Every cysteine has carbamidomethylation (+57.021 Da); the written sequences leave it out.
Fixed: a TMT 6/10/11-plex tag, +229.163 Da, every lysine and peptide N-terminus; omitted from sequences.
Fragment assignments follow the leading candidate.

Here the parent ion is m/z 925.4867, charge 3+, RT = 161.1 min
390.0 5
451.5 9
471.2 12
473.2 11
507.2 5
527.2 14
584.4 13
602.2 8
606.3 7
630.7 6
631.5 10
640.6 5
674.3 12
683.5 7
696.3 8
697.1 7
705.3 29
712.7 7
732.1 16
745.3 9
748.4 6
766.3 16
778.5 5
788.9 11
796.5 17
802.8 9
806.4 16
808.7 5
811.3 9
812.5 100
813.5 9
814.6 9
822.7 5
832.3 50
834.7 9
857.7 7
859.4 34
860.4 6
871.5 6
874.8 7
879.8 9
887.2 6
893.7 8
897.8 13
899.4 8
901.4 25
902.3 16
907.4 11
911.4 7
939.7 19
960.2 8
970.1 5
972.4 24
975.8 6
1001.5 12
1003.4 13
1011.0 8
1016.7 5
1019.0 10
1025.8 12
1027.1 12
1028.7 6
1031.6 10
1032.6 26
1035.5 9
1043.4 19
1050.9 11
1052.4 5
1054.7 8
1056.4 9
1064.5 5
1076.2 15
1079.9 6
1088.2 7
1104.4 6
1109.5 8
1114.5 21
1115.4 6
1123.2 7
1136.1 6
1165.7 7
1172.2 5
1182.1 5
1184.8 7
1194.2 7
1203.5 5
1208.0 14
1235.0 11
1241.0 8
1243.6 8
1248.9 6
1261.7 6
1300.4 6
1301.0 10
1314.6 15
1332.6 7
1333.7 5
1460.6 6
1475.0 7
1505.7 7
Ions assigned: y4 527.2; y5 +F 674.3; y6 +A 745.3; y7 +N 859.4; y8 +I 972.4; y9 +A 1043.4; y10 +A 1114.5; y11 +E 1243.6; y12 +A 1314.6; y19^2 1035.5; y22^2 +AFV 1194.2; y22^3 796.5; b4 606.3; b5 +V 705.3; b6 +T 806.4; b8 +LL 1032.6; b10 +NG 1203.5; b11 +E 1332.6; b13^2 +QA 766.3; b19^2 1050.9; y7+i 860.4; y10+i 1115.4; b11+i 1333.7
Top hit: GTAFVTLLNGEQAEAAINAFHQSR
Probability correct: 99%
Not ruled out: n/a
Mods: only the fixed ones
Molecular formula: C119[13C]4H193N34[15N]O38
Theoretical neutral mass: 2773.4350 Da
Mass error: +1.2 ppm
Matched intensity: 29%
Backbone bonds with an ion: 16 of 23
Source protein: Ribonucleoprotein PTB-binding 1 (RAVER1, Q8IY67)
Measured neutral mass: 2773.438 Da
Order not fixed by the main ion series: G1-T2, A3-F4, N9-G10, H21-R24

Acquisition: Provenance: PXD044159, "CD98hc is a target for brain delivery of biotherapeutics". The origin of the sample is Homo sapiens. The protease here was trypsin. Spectra were acquired by CID fragmentation; the instrument was Orbitrap Fusion. Fragment masses are of low resolution, good to about 0.5 m/z.